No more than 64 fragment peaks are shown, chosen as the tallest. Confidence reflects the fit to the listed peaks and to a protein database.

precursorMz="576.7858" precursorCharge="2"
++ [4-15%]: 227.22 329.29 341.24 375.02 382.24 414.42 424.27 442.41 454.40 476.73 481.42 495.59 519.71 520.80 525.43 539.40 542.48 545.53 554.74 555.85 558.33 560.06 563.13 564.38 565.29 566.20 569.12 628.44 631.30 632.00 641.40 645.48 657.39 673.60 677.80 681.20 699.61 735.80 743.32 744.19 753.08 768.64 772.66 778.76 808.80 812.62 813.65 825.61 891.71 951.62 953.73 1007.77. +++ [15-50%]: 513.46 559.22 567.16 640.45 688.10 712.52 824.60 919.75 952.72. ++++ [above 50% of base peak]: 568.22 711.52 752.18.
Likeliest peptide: AEGALADALNAH (99%)
PTMs: none
Chemical formula: C48H77N15O18
Precursor error: -0.0 ppm
Matched intensity: 44%
Cleavages seen: 8 of 11
Observed mass: 1151.557 Da
Stretches of unproven order: A1-E2, G3-A4, A11-H12
Peak assignments: {"227.22": "y2", "341.24": "y3", "454.40": "y4", "525.43": "y5", "640.45": "y6", "711.52": "y7", "824.60": "y8", "952.72": "y10", "329.29": "b4", "442.41": "b5", "513.46": "b6", "628.44": "b7", "699.61": "b8", "812.62": "b9", "414.42": "a5", "568.22": "parent-H2O(2+)", "641.40": "y6 M+1", "712.52": "y7 M+1", "813.65": "b9 M+1", "825.61": "y8 M+1", "953.73": "y10 M+1"}

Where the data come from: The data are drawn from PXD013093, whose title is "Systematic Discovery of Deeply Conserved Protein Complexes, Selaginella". The sample was prepared from Selaginella moellendorffii. Recorded for this sample: run type: fraction series; material: green tissue; extract: native protein extract, size exclusion chromatography; fraction: SEC fraction 20. Proteolysis: trypsin. Mass spectrometer: Orbitrap Fusion Lumos. The fragment scans are low resolution (about ±0.5 m/z).